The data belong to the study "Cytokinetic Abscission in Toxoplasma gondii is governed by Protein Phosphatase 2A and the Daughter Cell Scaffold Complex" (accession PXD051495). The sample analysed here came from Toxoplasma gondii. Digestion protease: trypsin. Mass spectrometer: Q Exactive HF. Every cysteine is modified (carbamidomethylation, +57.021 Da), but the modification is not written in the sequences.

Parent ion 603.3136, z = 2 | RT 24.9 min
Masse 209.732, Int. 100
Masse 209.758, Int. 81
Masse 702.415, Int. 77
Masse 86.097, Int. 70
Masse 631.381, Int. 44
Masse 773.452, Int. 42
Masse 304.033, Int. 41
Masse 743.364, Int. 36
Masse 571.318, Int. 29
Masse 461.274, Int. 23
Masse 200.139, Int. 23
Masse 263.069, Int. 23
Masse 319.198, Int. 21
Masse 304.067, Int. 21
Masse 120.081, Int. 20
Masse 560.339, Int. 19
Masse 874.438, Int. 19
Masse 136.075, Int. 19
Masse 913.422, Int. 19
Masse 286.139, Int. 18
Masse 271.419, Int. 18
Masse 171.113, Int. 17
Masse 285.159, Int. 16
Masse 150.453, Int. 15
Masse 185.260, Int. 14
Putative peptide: LGDM(+15.99)AAAVAAATK - 99%
PTMs: oxidation on M4; Formula: C50H88N14O18S; Intensity explained: 47%; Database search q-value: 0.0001; Protein match: Microneme protein 21 (TGRH88_042550, A0A7J6K0L7); Protein's organism: Toxoplasma gondii; Residues the ladder does not order: L1-G2, A11-K13
Peak assignments: imm L/I (86.097), b2 (171.113), int(DM(+15.99)) (263.069), b3 (286.139), y3 (319.198), y5 (461.274), y6 (560.339), parent-CH4SO++ (571.318), y7 (631.381), y8 (702.415), y9 (773.452)